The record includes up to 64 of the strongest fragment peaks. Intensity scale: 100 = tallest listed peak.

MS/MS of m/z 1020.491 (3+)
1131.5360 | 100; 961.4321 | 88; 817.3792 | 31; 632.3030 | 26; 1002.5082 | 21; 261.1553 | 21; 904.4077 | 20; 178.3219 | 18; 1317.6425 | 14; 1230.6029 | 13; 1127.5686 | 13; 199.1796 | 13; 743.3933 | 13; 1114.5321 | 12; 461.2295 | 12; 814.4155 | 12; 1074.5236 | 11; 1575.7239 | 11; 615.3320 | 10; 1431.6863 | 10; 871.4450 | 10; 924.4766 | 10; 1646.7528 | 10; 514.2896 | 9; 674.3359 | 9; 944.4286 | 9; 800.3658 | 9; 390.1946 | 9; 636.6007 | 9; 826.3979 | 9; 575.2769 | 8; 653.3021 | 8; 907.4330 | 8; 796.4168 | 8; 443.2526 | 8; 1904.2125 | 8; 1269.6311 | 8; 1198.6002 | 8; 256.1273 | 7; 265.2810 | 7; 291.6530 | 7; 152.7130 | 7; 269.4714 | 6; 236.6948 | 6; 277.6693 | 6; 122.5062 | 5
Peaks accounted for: 199.1796 is a2 | 261.1553 is y2 | 390.1946 is y3 | 443.2526 is b4 | 461.2295 is y4 | 514.2896 is b5 | 575.2769 is y5 | 615.3320 is b6 | 632.3030 is y6 | 743.3933 is b8 | 796.4168 is b9-H2O | 800.3658 is y8-NH3 | 814.4155 is b9 | 817.3792 is y8 | 871.4450 is b10 | 904.4077 is y9 | 924.4766 is b11-H2O | 961.4321 is y10 | 1074.5236 is y11 | 1114.5321 is y12-NH3 | 1127.5686 is b14 | 1131.5360 is y12 | 1198.6002 is b15 | 1230.6029 is y13 | 1269.6311 is b16 | 1317.6425 is y14 | 1431.6863 is y15 | 1575.7239 is y17 | 1646.7528 is y18
Sequences that fit: {"LLDTATGAAGAGGAAAGSAGSNSVGLGSGQGNAENK": "near certain"}
Mods: none; Molecular formula: C122H203N41O51; Share of listed intensity explained: 78%; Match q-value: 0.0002; Species: Rhodotorula toruloides; Residues the ladder does not order: L1-T4, G7-A8, A11-A14, G17-S18, G20-S21, G29-Q30, N35-K36

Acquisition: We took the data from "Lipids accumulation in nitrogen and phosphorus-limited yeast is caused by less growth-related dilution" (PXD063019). The study's record names Yarrowia lipolytica and Rhodotorula toruloides. Conditions of this sample: strain: IFO0880; material: cells; method: label-free data-dependent acquisition, Orbitrap Fusion Lumos. The digest was prepared with trypsin. Fragmentation technique: HCD.